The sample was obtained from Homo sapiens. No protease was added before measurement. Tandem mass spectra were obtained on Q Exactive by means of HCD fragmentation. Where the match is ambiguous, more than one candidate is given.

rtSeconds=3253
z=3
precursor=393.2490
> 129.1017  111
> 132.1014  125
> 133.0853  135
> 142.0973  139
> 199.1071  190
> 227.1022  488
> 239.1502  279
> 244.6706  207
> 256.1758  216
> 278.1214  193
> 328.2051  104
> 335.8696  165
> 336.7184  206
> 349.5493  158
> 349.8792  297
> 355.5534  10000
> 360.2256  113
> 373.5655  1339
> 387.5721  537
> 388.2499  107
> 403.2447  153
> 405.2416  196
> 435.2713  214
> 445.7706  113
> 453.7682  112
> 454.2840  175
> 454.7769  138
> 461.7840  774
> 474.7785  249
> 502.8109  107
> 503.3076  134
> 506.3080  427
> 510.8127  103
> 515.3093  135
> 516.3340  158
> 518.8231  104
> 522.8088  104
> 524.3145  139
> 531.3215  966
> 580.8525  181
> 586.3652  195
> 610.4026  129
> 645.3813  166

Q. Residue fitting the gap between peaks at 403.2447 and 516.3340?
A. For a gap of 113.0893, the match is leucine or isoleucine (L/I), with residue mass 113.0841.

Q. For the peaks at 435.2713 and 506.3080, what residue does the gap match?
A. It works out to 71.0367, which fits alanine (A) (residue mass 71.0371).

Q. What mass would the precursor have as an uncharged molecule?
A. Neutral mass = 3 × (m/z − 1.00728) = 1176.725 Da.

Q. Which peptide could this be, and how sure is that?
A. VRFLRAFRL - high

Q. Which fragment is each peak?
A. 132.1014: y1, 239.1502: b2-NH3, 256.1758: b2, 328.2051: b5-NH3^2+, 336.7184: b5^2+, 360.2256: y8^3+, 387.5721: parent-NH3^3+, 388.2499: y6^2+, 403.2447: b3, 435.2713: y3, 445.7706: b7^2+, 461.7840: y7^2+, 506.3080: y4, 515.3093: b8-NH3^2+, 516.3340: b4, 531.3215: y8-NH3^2+, 645.3813: y5-NH3